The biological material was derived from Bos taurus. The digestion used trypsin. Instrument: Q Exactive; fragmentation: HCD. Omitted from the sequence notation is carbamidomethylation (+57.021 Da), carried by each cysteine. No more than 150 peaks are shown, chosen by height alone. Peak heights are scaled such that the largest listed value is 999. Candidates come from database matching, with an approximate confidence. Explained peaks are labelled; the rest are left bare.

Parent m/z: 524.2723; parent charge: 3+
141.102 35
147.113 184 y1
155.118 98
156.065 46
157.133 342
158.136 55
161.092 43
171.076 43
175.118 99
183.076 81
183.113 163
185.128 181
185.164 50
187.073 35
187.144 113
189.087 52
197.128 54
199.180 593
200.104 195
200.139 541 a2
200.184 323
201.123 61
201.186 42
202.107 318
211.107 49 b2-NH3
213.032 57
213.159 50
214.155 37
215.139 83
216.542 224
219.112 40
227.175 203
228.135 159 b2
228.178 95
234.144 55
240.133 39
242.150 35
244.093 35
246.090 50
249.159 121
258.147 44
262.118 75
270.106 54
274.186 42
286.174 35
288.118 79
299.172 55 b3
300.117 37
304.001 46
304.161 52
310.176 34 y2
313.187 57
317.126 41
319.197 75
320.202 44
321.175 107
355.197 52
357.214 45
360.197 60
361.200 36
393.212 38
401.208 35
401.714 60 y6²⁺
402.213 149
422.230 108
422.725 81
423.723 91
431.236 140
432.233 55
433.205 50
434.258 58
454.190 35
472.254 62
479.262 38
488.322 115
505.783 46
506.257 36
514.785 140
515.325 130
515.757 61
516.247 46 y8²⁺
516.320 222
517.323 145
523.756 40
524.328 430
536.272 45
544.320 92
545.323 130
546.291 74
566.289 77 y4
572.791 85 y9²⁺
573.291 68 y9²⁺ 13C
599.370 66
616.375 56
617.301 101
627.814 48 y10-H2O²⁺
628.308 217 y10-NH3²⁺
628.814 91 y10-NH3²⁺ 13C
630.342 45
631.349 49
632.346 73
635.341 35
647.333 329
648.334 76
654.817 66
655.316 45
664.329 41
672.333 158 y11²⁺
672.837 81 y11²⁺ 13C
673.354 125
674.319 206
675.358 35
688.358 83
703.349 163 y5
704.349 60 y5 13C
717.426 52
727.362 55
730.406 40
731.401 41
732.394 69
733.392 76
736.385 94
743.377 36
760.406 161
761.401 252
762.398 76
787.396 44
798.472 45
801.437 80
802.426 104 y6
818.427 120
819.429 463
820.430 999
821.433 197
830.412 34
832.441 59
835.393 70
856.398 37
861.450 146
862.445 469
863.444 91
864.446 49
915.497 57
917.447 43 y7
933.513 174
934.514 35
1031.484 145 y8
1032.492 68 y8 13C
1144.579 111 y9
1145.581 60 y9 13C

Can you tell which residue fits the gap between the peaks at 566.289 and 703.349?
Gap: 137.060 | Match: histidine (H) | Residue mass: 137.059

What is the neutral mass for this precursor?
By the relation M = (m/z − 1.00728) × 3, M is 1569.795 Da.

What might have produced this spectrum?
NLAQLNDVHQQYK (very strong, 99%)
Further peaks fit a co-eluting peptide: ADTLTLEER, charge 2, m/z 524.27; its peaks: 175.12 y1, 187.07 b2, 288.12 b3, 304.16 y2, 433.21 y3, 546.29 y4, 647.33 y5